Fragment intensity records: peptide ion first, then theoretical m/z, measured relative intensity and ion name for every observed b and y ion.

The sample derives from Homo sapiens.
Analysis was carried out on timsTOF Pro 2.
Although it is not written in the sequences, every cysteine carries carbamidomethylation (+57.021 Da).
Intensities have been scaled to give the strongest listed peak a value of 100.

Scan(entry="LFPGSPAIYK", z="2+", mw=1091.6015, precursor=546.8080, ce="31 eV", peaks=[(310.176,40,"y2"),(423.260,18,"y3"),(591.350,58,"y5"),(670.356,24,"b7"),(678.382,17,"y6"),(735.404,22,"y7"),(832.456,100,"y8"),(979.525,24,"y9")])

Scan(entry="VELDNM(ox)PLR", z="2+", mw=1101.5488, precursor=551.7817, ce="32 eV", peaks=[(229.118,12,"b2"),(288.203,4,"y2"),(342.202,5,"b3"),(385.256,43,"y3"),(457.229,9,"b4"),(532.291,28,"y4"),(571.272,7,"b5"),(646.334,41,"y5"),(718.308,2,"b6"),(761.361,80,"y6"),(815.360,2,"b7"),(874.445,100,"y7"),(928.444,2,"b8"),(1003.488,40,"y8")])

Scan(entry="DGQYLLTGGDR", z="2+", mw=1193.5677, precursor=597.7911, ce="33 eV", peaks=[(301.114,24,"b3"),(404.189,31,"y4"),(464.178,30,"b4"),(505.237,62,"y5"),(577.262,34,"b5"),(618.321,100,"y6"),(731.405,25,"y7"),(894.468,12,"y8")])

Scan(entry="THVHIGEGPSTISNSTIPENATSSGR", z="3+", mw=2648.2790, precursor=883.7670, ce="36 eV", peaks=[(319.172,28,"y3"),(459.717,54,"y9^2+"),(475.241,63,"b4"),(507.252,51,"y5"),(508.251,59,"b10^2+"),(516.259,88,"y10^2+"),(558.775,75,"b11^2+"),(588.325,27,"b5"),(615.317,62,"b12^2+"),(658.833,100,"b13^2+"),(692.332,16,"y7"),(710.837,60,"y14^2+"),(715.855,89,"b14^2+"),(759.371,40,"b15^2+"),(809.895,36,"b16^2+"),(831.411,42,"b8"),(866.437,91,"b17^2+"),(918.428,62,"y9"),(1031.488,20,"y21^2+"),(1031.512,57,"y10"),(1036.506,46,"b20^2+"),(1088.030,32,"y22^2+"),(1116.543,33,"b11"),(1132.559,41,"y11"),(1420.666,30,"y14")])

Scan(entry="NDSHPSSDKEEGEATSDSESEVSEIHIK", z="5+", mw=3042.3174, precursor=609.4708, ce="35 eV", peaks=[(363.711,53,"y6^2+"),(397.256,48,"y3"),(454.168,27,"b4"),(510.340,33,"y4"),(585.804,45,"y10^2+"),(639.382,34,"y5"),(725.285,30,"b7"),(726.414,100,"y6"),(730.349,94,"y13^2+"),(825.483,82,"y7"),(836.340,84,"b16^2+"),(840.312,38,"b8"),(954.525,44,"y8"),(1041.557,8,"y9"),(1170.600,17,"y10"),(1459.691,26,"y13")])

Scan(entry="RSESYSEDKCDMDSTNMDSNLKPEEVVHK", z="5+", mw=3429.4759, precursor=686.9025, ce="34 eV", peaks=[(284.172,40,"y2"),(460.215,30,"b4"),(611.351,36,"y5"),(623.278,71,"b5"),(640.354,31,"y11^2+"),(679.270,66,"b11^2+"),(697.867,39,"y12^2+"),(710.310,32,"b6"),(740.394,25,"y6"),(744.790,37,"b12^2+"),(763.388,100,"y13^2+"),(802.304,66,"b13^2+"),(820.409,36,"y14^2+"),(837.446,25,"y7"),(839.353,35,"b7"),(845.820,43,"b14^2+"),(870.933,19,"y15^2+"),(896.343,49,"b15^2+"),(953.365,36,"b16^2+"),(954.380,42,"b8"),(965.541,29,"y8"),(971.962,16,"y17^2+")])

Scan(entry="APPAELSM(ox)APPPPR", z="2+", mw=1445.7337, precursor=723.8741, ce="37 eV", peaks=[(272.172,38,"y2"),(337.187,19,"b4"),(369.224,60,"y3"),(466.230,67,"b5"),(466.277,44,"y4"),(563.330,100,"y5"),(579.314,37,"b6"),(634.367,34,"y6"),(666.346,32,"b7"),(781.403,37,"y7"),(813.381,20,"b8"),(868.435,27,"y8"),(884.418,35,"b9"),(981.471,32,"b10"),(981.519,29,"y9"),(1110.561,11,"y10"),(1181.598,12,"y11"),(1278.651,34,"y12")])

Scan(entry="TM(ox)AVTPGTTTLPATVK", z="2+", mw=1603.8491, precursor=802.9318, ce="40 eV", peaks=[(320.127,88,"b3"),(419.196,51,"b4"),(515.319,28,"y5"),(520.244,100,"b5"),(1085.620,95,"y11")])

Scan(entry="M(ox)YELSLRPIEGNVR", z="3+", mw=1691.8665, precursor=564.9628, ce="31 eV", peaks=[(311.106,31,"b2"),(344.193,55,"y6^2+"),(392.719,54,"y7^2+"),(440.149,67,"b3"),(445.252,43,"y4"),(527.312,49,"y9^2+"),(570.828,81,"y10^2+"),(627.370,65,"y11^2+"),(653.329,49,"b11^2+"),(691.891,65,"y12^2+"),(710.350,48,"b12^2+"),(773.423,55,"y13^2+"),(784.431,100,"y7"),(1006.503,70,"b8")])

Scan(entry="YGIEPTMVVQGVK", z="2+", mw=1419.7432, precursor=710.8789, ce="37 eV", peaks=[(303.203,49,"y3"),(334.176,63,"b3"),(431.261,20,"y4"),(463.219,41,"b4"),(530.330,29,"y5"),(629.398,54,"y6"),(661.319,26,"b6"),(760.439,11,"y7"),(792.360,19,"b7"),(861.486,47,"y8"),(891.428,22,"b8"),(958.539,100,"y9"),(1087.582,29,"y10"),(1257.687,11,"y12")])

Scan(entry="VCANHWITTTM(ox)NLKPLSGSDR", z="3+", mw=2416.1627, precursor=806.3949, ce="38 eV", peaks=[(366.188,100,"y7^2+"),(430.235,50,"y8^2+"),(434.199,25,"y4"),(521.231,27,"y5"),(582.245,49,"b5"),(634.315,42,"y6"),(667.840,46,"y12^2+"),(718.364,45,"y13^2+"),(731.368,72,"y7"),(768.325,28,"b6"),(859.463,40,"y8"),(881.409,24,"b7"),(972.547,39,"y9"),(982.456,48,"b8"),(1064.519,44,"b19^2+"),(1086.590,35,"y10"),(1122.033,48,"b20^2+")])

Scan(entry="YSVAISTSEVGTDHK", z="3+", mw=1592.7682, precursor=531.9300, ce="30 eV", peaks=[(251.103,57,"b2"),(284.172,36,"y2"),(328.672,43,"y6^2+"),(350.171,25,"b3"),(393.193,24,"y7^2+"),(399.199,5,"y3"),(421.208,25,"b4"),(487.233,46,"y9^2+"),(500.246,34,"y4"),(530.749,39,"y10^2+"),(534.292,27,"b5"),(557.268,51,"y5"),(587.291,31,"y11^2+"),(622.810,51,"y12^2+"),(656.336,100,"y6"),(672.344,36,"y13^2+"),(715.860,22,"y14^2+"),(722.372,26,"b7"),(785.379,36,"y7"),(809.404,15,"b8"),(872.411,36,"y8"),(973.458,42,"y9"),(1060.491,39,"y10"),(1173.575,19,"y11"),(1244.612,18,"y12")])

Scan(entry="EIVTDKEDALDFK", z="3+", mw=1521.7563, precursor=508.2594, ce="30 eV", peaks=[(294.181,73,"y2"),(409.208,31,"y3"),(483.251,63,"y8^2+"),(522.292,40,"y4"),(540.764,96,"y9^2+"),(591.288,93,"y10^2+"),(593.329,47,"y5"),(640.822,100,"y11^2+"),(708.356,29,"y6"),(815.415,30,"b7"),(837.399,43,"y7"),(1080.521,25,"y9")])

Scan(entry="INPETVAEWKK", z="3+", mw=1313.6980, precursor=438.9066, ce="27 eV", peaks=[(275.208,51,"y2"),(461.287,58,"y3"),(544.293,69,"y9^2+"),(590.330,31,"y4"),(601.314,38,"y10^2+"),(661.367,100,"y5"),(760.435,35,"y6"),(861.483,51,"y7"),(990.525,28,"y8")])